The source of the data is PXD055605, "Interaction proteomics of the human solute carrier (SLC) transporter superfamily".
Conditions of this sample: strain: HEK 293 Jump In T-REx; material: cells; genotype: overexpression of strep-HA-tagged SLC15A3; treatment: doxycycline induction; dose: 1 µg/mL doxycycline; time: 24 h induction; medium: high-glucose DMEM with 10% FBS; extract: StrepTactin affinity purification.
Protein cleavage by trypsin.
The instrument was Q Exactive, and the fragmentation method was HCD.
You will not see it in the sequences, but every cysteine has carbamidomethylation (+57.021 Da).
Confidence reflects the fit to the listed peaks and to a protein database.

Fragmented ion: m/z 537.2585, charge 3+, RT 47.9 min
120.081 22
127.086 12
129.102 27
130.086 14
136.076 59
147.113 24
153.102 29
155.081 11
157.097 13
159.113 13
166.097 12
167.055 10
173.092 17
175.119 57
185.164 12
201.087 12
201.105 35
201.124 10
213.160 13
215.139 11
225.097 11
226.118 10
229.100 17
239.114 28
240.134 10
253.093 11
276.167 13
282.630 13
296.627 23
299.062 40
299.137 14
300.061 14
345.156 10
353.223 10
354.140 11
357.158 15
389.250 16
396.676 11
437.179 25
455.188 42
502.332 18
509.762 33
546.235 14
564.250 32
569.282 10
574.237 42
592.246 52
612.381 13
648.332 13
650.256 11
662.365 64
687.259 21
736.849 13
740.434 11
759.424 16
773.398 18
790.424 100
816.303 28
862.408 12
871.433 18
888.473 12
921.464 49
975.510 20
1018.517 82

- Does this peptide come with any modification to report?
  Negative.

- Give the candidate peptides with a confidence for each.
  * HTTDHPMQCILTR (0.99)

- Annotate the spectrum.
  y1: 175.119
internal PM-CO: 201.105
internal LT: 215.139
internal DH-CO: 225.097
internal PM: 229.100
b2: 239.114
internal DH: 253.093
y2: 276.167
b5^2+: 296.627
b6^2+: 345.156
internal TDH: 354.140
internal PMQ: 357.158
y3: 389.250
b4-H2O: 437.179
b4: 455.188
y4: 502.332
y8^2+: 509.762
a5: 564.250
y9-H2O^2+: 569.282
b5-H2O: 574.237
b5: 592.246
y5: 662.365
y12^2+: 736.849
y6-NH3: 773.398
y6: 790.424
y7: 921.464
y8: 1018.517

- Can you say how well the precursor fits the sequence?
  The calculated value is m/z 537.2573, and the resulting error is +2.2 ppm.

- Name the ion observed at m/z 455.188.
  The peak at m/z 455.188 is b4: the first 4 residues (HTTD), charge 1+.